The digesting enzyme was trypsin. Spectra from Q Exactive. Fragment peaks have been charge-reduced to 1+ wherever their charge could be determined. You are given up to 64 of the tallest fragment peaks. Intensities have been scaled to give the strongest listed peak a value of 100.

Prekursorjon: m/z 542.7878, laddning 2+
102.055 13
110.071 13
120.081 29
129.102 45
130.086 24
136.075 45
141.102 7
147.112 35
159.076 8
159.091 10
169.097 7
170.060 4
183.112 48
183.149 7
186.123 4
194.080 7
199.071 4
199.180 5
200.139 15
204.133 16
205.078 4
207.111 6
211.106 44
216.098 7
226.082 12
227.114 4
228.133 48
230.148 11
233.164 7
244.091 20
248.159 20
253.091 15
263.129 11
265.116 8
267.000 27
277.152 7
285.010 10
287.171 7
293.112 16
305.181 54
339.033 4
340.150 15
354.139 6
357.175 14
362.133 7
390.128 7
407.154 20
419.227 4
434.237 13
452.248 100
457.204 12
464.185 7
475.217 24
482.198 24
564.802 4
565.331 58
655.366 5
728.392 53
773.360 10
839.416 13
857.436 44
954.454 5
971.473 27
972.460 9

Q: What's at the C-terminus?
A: Lysine (K).

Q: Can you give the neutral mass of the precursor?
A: The neutral mass is 1083.561 Da, from (m/z − 1.00728) × 2.

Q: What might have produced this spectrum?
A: LNEYIFSAK
Match confidence: 99%

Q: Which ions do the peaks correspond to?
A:
m/z 452.248: y4
m/z 565.331: y5
m/z 305.181: y3
m/z 728.392: y6
m/z 228.133: b2
m/z 136.075: Imm-Y
m/z 129.102: y1-18
m/z 857.436: y7
m/z 211.106: b2-17
m/z 147.112: y1
m/z 120.081: Imm-F
m/z 971.473: y8
m/z 130.086: y1-17
m/z 407.154: NEY internal
m/z 244.091: NE internal
m/z 293.112: EY internal
m/z 200.139: a2
m/z 340.150: b3-17
m/z 357.175: b3
m/z 102.055: Imm-E
m/z 434.237: y4-18
m/z 226.082: NE-18 internal
m/z 159.076: SA internal
m/z 265.116: EY-28 internal
m/z 277.152: YI internal
m/z 216.098: NE-28 internal
m/z 287.171: y3-18
m/z 954.454: y8-17
m/z 419.227: IFSA internal

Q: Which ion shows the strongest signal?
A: The ion y4 gives the peak at m/z 452.248; it corresponds to the last 4 residues (FSAK), charge 1+.

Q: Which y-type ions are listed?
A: y1, y3, y4, y5, y6, y7 and y8.